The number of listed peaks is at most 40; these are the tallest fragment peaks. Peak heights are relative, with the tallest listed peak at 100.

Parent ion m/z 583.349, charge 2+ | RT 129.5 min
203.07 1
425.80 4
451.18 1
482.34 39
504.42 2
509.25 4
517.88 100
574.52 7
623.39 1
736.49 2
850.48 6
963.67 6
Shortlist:
  (+304.21)-NGFLNLAL (confidence 0.90)
Modifications: a TMTpro tag on the N-terminus; Calculated mass: 1164.6827 Da; Backbone bonds with an ion: 4 of 7; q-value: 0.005; Measured neutral mass: 1164.683 Da; Cleavage: one end was not made by the enzyme
Fragment matches:
203.07 1 none
425.80 4 none
451.18 1 none
482.34 39 none
504.42 2 none
509.25 4 none
517.88 100 none
574.52 7 precursor-18(2+)
623.39 1 b3
736.49 2 b4
850.48 6 b5
963.67 6 b6

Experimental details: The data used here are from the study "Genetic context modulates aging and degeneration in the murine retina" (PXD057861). The sample material stems from Mus musculus. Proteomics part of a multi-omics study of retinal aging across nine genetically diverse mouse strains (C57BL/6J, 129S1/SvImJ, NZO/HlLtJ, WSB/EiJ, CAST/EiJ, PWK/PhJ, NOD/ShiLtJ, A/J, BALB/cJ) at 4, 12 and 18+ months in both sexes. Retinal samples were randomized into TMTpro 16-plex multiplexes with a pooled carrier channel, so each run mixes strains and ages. Experimental condition: material: retina; mixed conditions: nine mouse strains at 4, 12 and 18 months, both sexes, plus pooled carrier channel. Enzyme: trypsin. Instrument and fragmentation method: Orbitrap Eclipse, CID. Low-resolution MS/MS; allow 0.5 m/z on fragment masses.